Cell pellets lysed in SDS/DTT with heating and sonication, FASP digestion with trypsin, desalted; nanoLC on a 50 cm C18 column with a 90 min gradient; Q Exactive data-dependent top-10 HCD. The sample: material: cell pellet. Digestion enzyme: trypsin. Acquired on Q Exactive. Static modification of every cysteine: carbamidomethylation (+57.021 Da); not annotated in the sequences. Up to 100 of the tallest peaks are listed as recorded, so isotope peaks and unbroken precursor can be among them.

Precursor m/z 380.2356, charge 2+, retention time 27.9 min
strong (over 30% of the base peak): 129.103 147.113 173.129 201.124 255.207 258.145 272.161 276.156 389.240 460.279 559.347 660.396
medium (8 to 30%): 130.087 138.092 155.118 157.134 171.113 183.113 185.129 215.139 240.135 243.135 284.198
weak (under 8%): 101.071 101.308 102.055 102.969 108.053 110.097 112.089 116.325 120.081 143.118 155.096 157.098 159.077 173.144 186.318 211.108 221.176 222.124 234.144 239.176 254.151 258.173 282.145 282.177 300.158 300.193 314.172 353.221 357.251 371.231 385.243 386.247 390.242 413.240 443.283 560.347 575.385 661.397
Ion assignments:
y1 147.113
y2 276.156
y3 389.240
y4 460.279
y5 559.347
y6 660.396
b2 201.124
b3 300.193
b4 371.231
y1-H2O 129.103
y1-NH3 130.087
y2-H2O 258.145
b2-H2O 183.113
b4-H2O 353.221
a2 173.129
internal-VA-CO 143.118
internal-AL-CO 157.134
internal-VA 171.113
internal-AL 185.129
internal-LE-CO 215.139
internal-LE 243.135
internal-TVA-H2O 254.151
internal-TVA 272.161
internal-VAL 284.198
internal-ALE 314.172
internal-TVAL 385.243
internal-VALE 413.240
imm. E 102.055
internal-TVAL M+1 386.247
y3 M+1 390.242
y5 M+1 560.347
y6 M+1 661.397
Shortlist:
  VTVALEK (near certain, 99%)
Modified residues: none
Theoretical neutral mass: 758.4538 Da
Mass error: +3.7 ppm
Intensity explained: 85%
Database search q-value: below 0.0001
Protein match: Putative peptidase (ygeY, A0A0B7GUD4)
Precursor neutral mass: 758.457 Da